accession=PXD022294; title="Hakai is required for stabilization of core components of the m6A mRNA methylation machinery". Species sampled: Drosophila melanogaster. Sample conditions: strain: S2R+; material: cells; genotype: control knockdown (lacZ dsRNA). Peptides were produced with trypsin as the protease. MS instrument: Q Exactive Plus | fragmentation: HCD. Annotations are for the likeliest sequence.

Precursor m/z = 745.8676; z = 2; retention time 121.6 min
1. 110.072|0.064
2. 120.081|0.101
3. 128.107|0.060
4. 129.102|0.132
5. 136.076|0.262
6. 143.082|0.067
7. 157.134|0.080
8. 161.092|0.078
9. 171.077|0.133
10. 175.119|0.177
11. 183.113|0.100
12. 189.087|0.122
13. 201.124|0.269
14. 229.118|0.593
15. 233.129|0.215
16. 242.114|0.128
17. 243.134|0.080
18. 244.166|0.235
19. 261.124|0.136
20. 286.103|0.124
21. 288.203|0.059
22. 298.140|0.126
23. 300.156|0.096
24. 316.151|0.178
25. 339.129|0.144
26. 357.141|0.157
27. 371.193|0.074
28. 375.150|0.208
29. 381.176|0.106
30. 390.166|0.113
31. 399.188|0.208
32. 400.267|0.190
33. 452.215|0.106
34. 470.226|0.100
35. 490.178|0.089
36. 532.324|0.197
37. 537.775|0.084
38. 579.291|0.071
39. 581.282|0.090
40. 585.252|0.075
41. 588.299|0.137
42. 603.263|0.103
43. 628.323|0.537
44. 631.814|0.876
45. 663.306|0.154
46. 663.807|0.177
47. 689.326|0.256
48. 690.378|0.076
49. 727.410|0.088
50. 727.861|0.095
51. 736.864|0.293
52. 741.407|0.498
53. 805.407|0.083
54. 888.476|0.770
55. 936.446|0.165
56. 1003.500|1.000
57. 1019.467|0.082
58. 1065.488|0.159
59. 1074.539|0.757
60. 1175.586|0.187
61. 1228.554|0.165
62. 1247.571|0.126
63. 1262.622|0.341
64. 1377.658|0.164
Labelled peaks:
ion	m/z
y_2	244.17
y_3	400.27
y_4	628.32
y_5	741.41
y_6	888.48
y_7	1003.50
y_8	1074.54
y_8^2+	537.78
y_9	1175.59
y_9^2+	588.30
y_10	1262.62
y_10^2+	631.81
y_11	1377.66
y_11^2+	689.33
b_2	229.12
b_3	316.15
b_6	603.26
b_10	1247.57
y_1-H2O	129.10
y_9-H2O^2+	579.29
b_3-H2O	298.14
b_4-H2O	399.19
b_5-H2O	470.23
b_6-H2O	585.25
b_11-H2O^2+	663.81
a_2	201.12
precursor-H2O^2+	736.86
int. ST-CO	161.09
int. ST-H2O	171.08
int. ST	189.09
int. DSTA	375.15
imm. F	120.08
Best match: LDSTADFIC[Nethylmaleimide]RPK 0.99
Formula: C65H103N17O21S | Monoisotopic mass: 1489.7235 Da | Bonds covered: 10 of 11 | Residues the ladder does not order: P11-K12